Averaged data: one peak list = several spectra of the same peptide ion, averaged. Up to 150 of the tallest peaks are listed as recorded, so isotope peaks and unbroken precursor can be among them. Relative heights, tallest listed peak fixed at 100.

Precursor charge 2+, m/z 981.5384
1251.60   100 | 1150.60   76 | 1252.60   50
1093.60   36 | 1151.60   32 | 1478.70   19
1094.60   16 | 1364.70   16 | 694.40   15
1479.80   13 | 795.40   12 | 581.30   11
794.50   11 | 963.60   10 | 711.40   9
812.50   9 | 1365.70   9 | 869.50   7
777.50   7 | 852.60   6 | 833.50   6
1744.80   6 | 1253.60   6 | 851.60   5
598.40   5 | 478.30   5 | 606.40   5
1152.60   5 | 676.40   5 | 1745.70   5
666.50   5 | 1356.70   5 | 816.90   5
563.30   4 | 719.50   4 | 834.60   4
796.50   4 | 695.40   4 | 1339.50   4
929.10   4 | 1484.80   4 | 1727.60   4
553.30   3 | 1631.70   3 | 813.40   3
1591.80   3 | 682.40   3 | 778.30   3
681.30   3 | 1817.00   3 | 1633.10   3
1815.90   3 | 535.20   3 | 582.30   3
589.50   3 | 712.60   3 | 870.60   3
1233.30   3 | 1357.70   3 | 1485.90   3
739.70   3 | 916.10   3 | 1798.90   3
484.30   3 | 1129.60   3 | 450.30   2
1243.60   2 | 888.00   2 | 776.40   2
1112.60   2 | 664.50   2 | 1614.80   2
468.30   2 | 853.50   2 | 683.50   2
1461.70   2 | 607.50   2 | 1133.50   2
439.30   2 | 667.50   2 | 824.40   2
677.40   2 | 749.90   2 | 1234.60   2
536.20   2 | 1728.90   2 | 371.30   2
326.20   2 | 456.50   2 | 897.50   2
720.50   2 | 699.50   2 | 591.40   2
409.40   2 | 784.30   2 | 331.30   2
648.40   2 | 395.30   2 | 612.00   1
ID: IGEALNITGPYNIQFIAK [99%]
Molecular formula: C91H144N22O26
Monoisotopic mass: 1961.0622 Da
Cleavages seen: 13 of 17
Organism: Schizosaccharomyces pombe
Stretches of unproven order: I1-A4, P10-Y11
Peak annotations: 331.30 = y3, 371.30 = b4, 478.30 = y4, 484.30 = b5, 581.30 = b6-NH3, 582.30 = b6-NH3 isotope, 598.40 = b6, 606.40 = y5, 607.50 = y5 isotope, 694.40 = b7-NH3, 695.40 = b7-NH3 isotope, 711.40 = b7, 712.60 = b7 isotope, 719.50 = y6, 720.50 = y6 isotope, 794.50 = b8-H2O, 795.40 = b8-NH3, 812.50 = b8, 813.40 = b8 isotope, 833.50 = y7, 834.60 = y7 isotope, 851.60 = b9-H2O, 869.50 = b9, 870.60 = b9 isotope, 1093.60 = y9, 1094.60 = y9 isotope, 1112.60 = b11-NH3, 1129.60 = b11, 1133.50 = y10-NH3, 1150.60 = y10, 1151.60 = y10 isotope, 1234.60 = y11-NH3, 1243.60 = b12, 1251.60 = y11, 1252.60 = y11 isotope, 1356.70 = b13, 1357.70 = b13 isotope, 1364.70 = y12, 1365.70 = y12 isotope, 1461.70 = y13-NH3, 1478.70 = y13, 1479.80 = y13 isotope, 1484.80 = b14, 1485.90 = b14 isotope, 1591.80 = y14, 1614.80 = b15-NH3, 1631.70 = b15, 1744.80 = b16, 1745.70 = b16 isotope, 1798.90 = b17-NH3, 1815.90 = b17, 1817.00 = b17 isotope

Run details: Organism of origin: Schizosaccharomyces pombe. Dissociation method: CID. Low-resolution MS/MS; allow 0.5 m/z on fragment masses.